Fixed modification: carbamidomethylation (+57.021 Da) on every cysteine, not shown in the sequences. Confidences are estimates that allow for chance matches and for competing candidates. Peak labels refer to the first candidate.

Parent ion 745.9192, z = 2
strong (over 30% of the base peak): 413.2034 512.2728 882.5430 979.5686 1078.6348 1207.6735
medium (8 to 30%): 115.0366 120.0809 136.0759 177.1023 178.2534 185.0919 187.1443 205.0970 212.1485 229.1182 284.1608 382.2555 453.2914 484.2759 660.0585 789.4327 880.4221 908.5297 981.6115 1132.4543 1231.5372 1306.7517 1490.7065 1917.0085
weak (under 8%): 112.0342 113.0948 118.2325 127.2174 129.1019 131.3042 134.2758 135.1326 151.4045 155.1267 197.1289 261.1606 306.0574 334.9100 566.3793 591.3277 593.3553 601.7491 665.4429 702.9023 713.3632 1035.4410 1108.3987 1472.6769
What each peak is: y1 (155.1267) | b2 (185.0919) | PV internal (197.1289) | y2 (212.1485) | VE internal (229.1182) | b3 (284.1608) | y4 (382.2555) | b4 (413.2034) | y5 (453.2914) | a5 (484.2759) | b5 (512.2728) | y6 (566.3793) | y7 (665.4429) | y9 (908.5297) | y10 (979.5686) | y11 (1078.6348) | y12 (1207.6735) | y13 (1306.7517)
Best match: SPVEVAQDVLAAVGK[+8.0142] (99%)
Calculated monoisotopic mass: 1489.8232 Da
Error: +0.5 ppm
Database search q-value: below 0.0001
Precursor neutral mass: 1489.824 Da
Stretches of unproven order: S1-P2, Q7-D8, A12-V13

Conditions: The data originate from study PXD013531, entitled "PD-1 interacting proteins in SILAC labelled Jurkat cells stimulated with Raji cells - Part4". Sampled organism(s): Homo sapiens. Sample details: strain: Jurkat T cells with heavy-labelled Raji B cells; material: PD-1-OST affinity-purified complexes from cell lysate; extract: Strep-Tactin affinity purification. Peptides were generated by digestion with trypsin. Acquisition instrument: Orbitrap Fusion Lumos. Fragment m/z values are singly charged equivalents where a charge could be assigned, and as recorded otherwise.